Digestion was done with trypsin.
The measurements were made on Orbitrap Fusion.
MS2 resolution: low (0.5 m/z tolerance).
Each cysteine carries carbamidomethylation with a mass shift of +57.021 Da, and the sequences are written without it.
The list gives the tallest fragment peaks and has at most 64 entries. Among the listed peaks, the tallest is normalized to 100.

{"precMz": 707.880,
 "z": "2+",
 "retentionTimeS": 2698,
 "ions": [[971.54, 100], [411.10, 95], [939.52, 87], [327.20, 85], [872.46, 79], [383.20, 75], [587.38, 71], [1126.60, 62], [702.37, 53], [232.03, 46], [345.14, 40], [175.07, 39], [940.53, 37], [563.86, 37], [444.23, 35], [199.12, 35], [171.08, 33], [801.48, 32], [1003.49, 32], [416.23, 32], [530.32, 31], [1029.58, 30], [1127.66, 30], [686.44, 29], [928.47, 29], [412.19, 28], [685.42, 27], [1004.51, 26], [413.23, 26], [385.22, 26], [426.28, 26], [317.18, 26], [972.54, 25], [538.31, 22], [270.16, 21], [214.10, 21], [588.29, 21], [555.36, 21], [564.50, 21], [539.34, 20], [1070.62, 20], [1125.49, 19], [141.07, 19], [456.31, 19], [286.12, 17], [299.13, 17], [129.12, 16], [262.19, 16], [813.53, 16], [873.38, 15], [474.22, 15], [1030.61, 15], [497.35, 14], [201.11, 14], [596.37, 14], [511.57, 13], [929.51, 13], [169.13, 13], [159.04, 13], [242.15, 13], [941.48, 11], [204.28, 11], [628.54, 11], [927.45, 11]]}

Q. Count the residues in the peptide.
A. 16 residues.

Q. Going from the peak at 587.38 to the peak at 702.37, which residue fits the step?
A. Subtraction gives 114.99, which matches the residue mass of aspartate (D) (115.03).

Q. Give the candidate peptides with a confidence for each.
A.
1. SGSLVVAVDGPAGTGK, 0.99

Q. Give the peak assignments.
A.
m/z 129.12: y_1-H2O+
m/z 204.28: y_2+
m/z 214.10: b_3-H2O+
m/z 232.03: b_3+
m/z 317.18: a_4+
m/z 327.20: b_4-H2O+
m/z 345.14: b_4+
m/z 416.23: a_5+ or y_5-NH3+
m/z 426.28: b_5-H2O+
m/z 444.23: b_5+
m/z 530.32: y_6+
m/z 587.38: y_7+
m/z 588.29: y_7+ M+1
m/z 596.37: b_7-H2O+
m/z 685.42: a_8+ or y_8-NH3+
m/z 702.37: y_8+
m/z 801.48: y_9+
m/z 872.46: y_10+
m/z 873.38: y_10+ M+1
m/z 971.54: y_11+
m/z 972.54: y_11+ M+1
m/z 1070.62: y_12+

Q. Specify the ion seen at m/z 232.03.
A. You are looking at b_3+ at m/z 232.03, which corresponds to the first 3 residues (SGS), charge 1+.

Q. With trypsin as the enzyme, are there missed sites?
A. None were missed.

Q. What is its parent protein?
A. Cytidylate kinase (cmk, A0QYQ0), residues 2 to 17.

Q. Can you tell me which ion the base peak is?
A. m/z 971.54 is identified as y_11+, representing the last 11 residues (VAVDGPAGTGK), charge 1+.